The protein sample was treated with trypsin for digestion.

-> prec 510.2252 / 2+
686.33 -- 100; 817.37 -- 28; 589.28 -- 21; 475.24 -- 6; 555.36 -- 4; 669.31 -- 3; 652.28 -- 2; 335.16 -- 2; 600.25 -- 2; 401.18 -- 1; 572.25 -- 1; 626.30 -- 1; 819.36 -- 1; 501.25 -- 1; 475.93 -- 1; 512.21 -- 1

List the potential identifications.
AMMPNGGWR - 99%

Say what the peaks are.
y4 = 475.24, y5 = 589.28, y6 = 686.33, y7 = 817.37, y5-NH3 = 572.25, y6-NH3 = 669.31, y6-NH3²⁺ = 335.16

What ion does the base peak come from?
It is y6 at m/z 686.33: the last 6 residues (PNGGWR), charge 1+.